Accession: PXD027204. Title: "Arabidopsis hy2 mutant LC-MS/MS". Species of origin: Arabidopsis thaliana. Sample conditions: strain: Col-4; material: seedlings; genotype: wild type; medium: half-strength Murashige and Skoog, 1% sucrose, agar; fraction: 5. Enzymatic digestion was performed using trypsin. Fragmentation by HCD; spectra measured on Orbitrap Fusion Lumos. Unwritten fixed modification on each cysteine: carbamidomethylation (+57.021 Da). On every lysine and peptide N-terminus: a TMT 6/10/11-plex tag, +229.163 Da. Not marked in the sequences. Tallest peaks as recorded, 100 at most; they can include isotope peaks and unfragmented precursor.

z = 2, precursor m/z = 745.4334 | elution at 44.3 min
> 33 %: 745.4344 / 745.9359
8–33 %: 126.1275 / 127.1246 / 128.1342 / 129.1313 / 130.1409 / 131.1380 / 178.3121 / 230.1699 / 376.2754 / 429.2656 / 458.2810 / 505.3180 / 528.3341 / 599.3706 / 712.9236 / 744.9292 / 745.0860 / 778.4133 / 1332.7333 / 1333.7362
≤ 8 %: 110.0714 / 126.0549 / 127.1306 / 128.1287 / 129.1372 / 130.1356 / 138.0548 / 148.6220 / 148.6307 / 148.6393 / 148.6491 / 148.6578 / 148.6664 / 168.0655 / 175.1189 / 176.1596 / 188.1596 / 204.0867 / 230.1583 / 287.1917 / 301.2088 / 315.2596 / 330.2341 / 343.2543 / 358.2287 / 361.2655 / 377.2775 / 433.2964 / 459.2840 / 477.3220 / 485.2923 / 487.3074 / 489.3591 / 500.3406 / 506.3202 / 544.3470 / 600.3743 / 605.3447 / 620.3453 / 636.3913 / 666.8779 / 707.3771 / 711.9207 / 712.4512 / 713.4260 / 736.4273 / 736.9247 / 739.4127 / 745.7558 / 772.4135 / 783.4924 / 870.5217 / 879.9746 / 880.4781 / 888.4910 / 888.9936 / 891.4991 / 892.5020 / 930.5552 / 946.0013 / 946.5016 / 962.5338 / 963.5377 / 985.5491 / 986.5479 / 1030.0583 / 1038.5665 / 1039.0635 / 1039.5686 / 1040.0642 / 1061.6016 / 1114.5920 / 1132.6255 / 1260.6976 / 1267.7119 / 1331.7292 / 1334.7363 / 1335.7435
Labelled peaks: {"376.28": "y1", "505.32": "y2", "620.35": "y3", "707.38": "y4", "778.41": "y5", "891.50": "y6", "962.53": "y7", "1061.60": "y8", "287.19": "b1", "358.23": "b2", "429.27": "b3", "528.33": "b4", "599.37": "b5", "712.45": "b6", "783.49": "b7", "870.52": "b8", "985.55": "b9", "1114.59": "b10", "487.31": "y2-H2O", "330.23": "a2", "500.34": "a4", "736.43": "prec-H2O^2", "745.43": "prec^2", "230.17": "tag ion", "126.13": "reporter", "127.12": "reporter", "127.13": "reporter", "128.13": "reporter", "128.13": "reporter", "129.13": "reporter", "129.14": "reporter", "130.14": "reporter", "130.14": "reporter", "131.14": "reporter", "377.28": "y1 13C", "506.32": "y2 13C", "600.37": "b5 13C", "736.92": "prec-H2O^2 13C", "745.94": "prec^2 13C", "892.50": "y6 13C", "963.54": "y7 13C", "986.55": "b9 13C"}
Best match: GAAVAIASDEK (confidence 0.99)
Mods: only the fixed ones; Elemental formula: C59[13C]8H114N14[15N]2O21; Monoisotopic mass: 1488.8554 Da; Precursor mass error: -2.1 ppm; Explained intensity: 69%; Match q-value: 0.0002